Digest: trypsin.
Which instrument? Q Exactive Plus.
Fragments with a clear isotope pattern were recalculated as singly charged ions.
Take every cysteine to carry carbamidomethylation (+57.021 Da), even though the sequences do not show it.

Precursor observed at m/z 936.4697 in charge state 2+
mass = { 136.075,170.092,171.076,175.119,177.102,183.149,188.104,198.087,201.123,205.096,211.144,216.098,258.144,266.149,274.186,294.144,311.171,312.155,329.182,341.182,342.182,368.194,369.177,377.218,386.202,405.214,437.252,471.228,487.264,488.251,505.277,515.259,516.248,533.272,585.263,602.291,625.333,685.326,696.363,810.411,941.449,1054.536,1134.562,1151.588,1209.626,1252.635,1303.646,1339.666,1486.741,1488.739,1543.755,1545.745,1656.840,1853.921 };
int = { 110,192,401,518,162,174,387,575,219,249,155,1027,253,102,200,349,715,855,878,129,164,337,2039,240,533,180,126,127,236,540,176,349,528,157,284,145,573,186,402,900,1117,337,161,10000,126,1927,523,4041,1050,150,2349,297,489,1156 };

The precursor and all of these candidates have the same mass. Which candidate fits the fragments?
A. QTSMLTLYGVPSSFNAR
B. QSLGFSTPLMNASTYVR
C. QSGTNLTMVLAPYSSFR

Select B (QSLGFSTPLMNASTYVR).

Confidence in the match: 99%
Fragment annotation: imm Y at 136.075; y1 at 175.119; int(GF-CO) at 177.102; int(PL-CO) at 183.149; a2 at 188.104; b2-H2O at 198.087; int(SL) at 201.123; int(GF) at 205.096; int(PL) at 211.144; b2 at 216.098; int(SLG) at 258.144; y2 at 274.186; b3-H2O at 311.171; b3-NH3 at 312.155; b3 at 329.182; int(PLM) at 342.182; b4-H2O at 368.194; b4-NH3 at 369.177; b4 at 386.202; int(SLGF) at 405.214; y3 at 437.252; y8^2+ at 471.228; a5 at 505.277; b5-H2O at 515.259; b5-NH3 at 516.248; b5 at 533.272; b6-H2O at 602.291; y5 at 625.333; y6 at 696.363; y7 at 810.411; y8 at 941.449; y9 at 1054.536; y10-NH3 at 1134.562; y10 at 1151.588; y11 at 1252.635; y12 at 1339.666; y13 at 1486.741; y14 at 1543.755; y15 at 1656.840